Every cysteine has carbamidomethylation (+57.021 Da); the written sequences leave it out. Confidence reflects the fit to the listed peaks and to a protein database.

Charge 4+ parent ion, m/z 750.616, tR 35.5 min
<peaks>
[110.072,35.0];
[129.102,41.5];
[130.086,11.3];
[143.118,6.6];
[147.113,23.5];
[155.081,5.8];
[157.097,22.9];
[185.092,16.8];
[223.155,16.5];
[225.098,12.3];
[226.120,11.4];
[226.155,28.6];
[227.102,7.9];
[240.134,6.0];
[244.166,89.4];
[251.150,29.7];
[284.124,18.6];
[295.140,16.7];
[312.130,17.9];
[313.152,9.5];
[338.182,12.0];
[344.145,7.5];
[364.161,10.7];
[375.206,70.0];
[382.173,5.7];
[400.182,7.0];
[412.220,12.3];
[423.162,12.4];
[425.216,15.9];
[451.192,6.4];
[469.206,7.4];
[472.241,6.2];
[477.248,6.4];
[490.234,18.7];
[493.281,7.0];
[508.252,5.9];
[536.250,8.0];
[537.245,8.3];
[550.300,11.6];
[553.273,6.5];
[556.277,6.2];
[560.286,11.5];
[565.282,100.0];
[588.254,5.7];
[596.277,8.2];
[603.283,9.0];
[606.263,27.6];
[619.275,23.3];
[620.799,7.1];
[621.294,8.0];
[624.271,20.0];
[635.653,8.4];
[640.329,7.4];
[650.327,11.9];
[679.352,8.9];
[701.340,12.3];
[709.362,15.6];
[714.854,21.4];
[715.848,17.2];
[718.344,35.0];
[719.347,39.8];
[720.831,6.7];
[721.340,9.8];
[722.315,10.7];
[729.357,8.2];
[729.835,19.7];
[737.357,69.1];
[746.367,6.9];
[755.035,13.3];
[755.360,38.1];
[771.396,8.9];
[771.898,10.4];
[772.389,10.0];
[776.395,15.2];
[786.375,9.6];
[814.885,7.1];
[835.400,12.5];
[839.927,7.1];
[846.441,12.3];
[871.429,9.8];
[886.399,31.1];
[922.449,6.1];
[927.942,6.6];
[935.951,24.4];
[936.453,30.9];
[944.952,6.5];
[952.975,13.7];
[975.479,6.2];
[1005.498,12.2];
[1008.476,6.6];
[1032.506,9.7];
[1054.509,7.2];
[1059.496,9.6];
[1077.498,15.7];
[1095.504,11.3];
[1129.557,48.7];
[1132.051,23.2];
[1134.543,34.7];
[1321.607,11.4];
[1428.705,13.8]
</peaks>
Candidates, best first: {"SPQSSHLPSSSPEHLGLEPGEKVEDMPK": "near certain"}
PTMs: none | Monoisotopic mass: 2998.4342 Da | Explained intensity: 79% | Protein match: Interleukin-4 receptor subunit alpha (IL4R, P24394) | Position in protein: 664-691 | Precursor neutral mass: 2998.435 Da
Peak identities:
y10++: 565.282
y2: 244.166
y3: 375.206
b7: 737.357
y10: 1129.557
y1-H2O: 129.102
b7-H2O: 719.347
y6: 718.344
H immonium: 110.072
b18++ 13C: 936.453
int. HL: 251.150
y2-H2O: 226.155
b6-H2O: 606.263
b18++: 935.951
y1: 147.113
y5: 619.275
y21++: 1132.051
a2: 157.097
y13++: 714.854
b6: 624.271
b14++: 729.835
y4: 490.234
int. EPG: 284.124
int. SSH: 312.130
b2: 185.092
b3-H2O: 295.140
int. HL-CO: 223.155
int. SSHL: 425.216
a7: 709.362
y13: 1428.705
y17++: 952.975
y21+++: 755.035
int. PGEK: 412.220
y7: 846.441
int. SH: 225.098
int. SHL: 338.182
int. PQSSHL: 650.327
y15+++: 560.286
int. PQ: 226.120
b13: 1321.607
y1-NH3: 130.086
b11: 1095.504
int. PEH: 364.161
y14++ 13C: 771.898
b17++: 871.429
y9: 1032.506
b15++: 786.375
b3: 313.152
y14++: 771.396
y17+++: 635.653
int. PQSSH: 537.245
a6: 596.277
y11-NH3++: 621.294
int. PE: 227.102
int. VED: 344.145
int. PGEKVE: 640.329
b5-H2O: 469.206
y11-H2O++: 620.799
b16++: 814.885
y15++: 839.927
b4: 400.182
p-NH3++++: 746.367
b14-H2O++: 720.831
b10: 1008.476
int. PEHL: 477.248
int. SPEH: 451.192
int. KVED: 472.241
y10-H2O++: 556.277
y8: 975.479
int. PG: 155.081
b4-H2O: 382.173

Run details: Origin (species): Homo sapiens. The protease used was trypsin. The fragments were produced by HCD.